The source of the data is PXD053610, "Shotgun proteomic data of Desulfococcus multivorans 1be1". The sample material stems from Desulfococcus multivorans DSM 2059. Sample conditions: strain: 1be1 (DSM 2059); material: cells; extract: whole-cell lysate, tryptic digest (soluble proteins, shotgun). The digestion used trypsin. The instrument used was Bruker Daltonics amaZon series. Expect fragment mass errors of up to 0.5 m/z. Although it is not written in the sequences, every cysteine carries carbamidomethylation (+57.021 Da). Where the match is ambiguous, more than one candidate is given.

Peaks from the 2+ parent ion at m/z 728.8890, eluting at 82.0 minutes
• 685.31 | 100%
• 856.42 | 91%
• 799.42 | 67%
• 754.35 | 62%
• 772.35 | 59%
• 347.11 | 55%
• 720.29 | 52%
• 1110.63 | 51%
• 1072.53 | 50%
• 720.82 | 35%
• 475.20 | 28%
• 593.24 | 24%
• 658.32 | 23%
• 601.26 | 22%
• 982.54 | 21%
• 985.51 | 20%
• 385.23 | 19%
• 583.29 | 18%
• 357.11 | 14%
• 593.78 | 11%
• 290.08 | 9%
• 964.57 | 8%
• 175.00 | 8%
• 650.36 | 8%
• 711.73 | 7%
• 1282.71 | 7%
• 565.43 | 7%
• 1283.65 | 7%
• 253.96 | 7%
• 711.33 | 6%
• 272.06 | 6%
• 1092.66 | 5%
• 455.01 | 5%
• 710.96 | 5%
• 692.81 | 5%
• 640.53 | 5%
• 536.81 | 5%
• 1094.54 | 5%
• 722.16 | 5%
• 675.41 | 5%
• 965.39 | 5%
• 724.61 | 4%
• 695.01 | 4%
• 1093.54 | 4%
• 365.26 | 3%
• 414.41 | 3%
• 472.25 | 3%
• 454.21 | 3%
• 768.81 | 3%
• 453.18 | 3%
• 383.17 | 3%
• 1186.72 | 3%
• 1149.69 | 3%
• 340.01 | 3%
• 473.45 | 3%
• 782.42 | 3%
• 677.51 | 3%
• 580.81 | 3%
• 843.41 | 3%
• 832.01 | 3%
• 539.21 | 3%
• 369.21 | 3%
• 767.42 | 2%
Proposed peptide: ASIISEGNPLQGDR
Est. probability: 99%
Modifications: none | Molecular formula: C60H101N19O23 | Calculated mass: 1455.7318 Da | Explained intensity: 86% | Bond coverage: 10 of 13 | Protein's organism: Desulfococcus multivorans | Neutral mass: 1455.763 Da
Labelled peaks: [(175.00, "y1"), (290.08, "y2"), (347.11, "y3"), (357.11, "a4"), (385.23, "b4"), (454.21, "b5-H2O"), (472.25, "b5"), (475.20, "y4"), (536.81, "y10 2+"), (583.29, "b6-H2O"), (593.24, "y11 2+"), (601.26, "b6"), (658.32, "b7"), (685.31, "y6"), (720.29, "parent-H2O 2+"), (720.82, "parent-NH3 2+"), (754.35, "b8-H2O"), (772.35, "b8"), (782.42, "y7-NH3"), (799.42, "y7"), (856.42, "y8"), (964.57, "b10-H2O"), (982.54, "b10"), (985.51, "y9"), (1072.53, "y10"), (1092.66, "b11-H2O"), (1110.63, "b11"), (1149.69, "b12-H2O"), (1282.71, "b13"), (1283.65, "b13 iso1")]